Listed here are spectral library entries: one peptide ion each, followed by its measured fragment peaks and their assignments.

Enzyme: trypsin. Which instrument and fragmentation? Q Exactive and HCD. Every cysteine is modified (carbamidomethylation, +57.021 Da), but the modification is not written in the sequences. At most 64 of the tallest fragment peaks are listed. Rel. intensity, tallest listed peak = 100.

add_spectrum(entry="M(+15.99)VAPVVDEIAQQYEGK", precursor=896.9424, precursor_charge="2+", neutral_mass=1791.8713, mzs=[129.10, 136.08, 155.08, 155.12, 169.13, 172.11, 200.10, 204.13, 219.12, 237.12, 240.13, 247.11, 254.15, 258.14, 265.12, 276.15, 292.13, 304.13, 313.19, 325.22, 333.18, 363.16, 375.17, 391.16, 393.18, 436.26, 446.20, 446.26, 464.21, 472.26, 496.24, 500.25, 535.32, 559.36, 560.36, 599.33, 624.29, 630.38, 631.39, 667.37, 700.35, 718.36, 752.35, 755.43, 823.39, 936.47, 1055.61, 1056.61, 1065.52, 1157.66, 1158.67, 1194.56, 1196.67, 1197.67, 1213.68, 1214.68, 1215.68, 1293.63, 1327.77, 1328.77, 1398.81, 1399.80, 1489.75, 1546.78], intensities=[8, 16, 14, 15, 9, 10, 25, 17, 49, 46, 9, 41, 12, 8, 17, 7, 19, 27, 9, 7, 9, 7, 7, 8, 38, 8, 10, 21, 39, 11, 15, 11, 8, 9, 10, 9, 10, 18, 18, 7, 7, 8, 11, 8, 28, 15, 45, 100, 20, 14, 19, 43, 11, 16, 16, 55, 72, 31, 16, 28, 9, 22, 20, 26], ion=["y1-H2O", "imm(Y)", "", "", "", "", "", "y2", "a2", "", "", "b2", "b3-CH4SO", "", "", "", "", "", "IAQ internal", "", "y3", "", "", "", "", "", "", "", "", "", "y4", "", "", "", "", "", "y5", "", "", "", "", "", "y6", "", "y7", "y8", "", "", "y9", "", "", "", "", "", "", "", "", "", "", "", "", "", "", "y14"])
Certainty: confident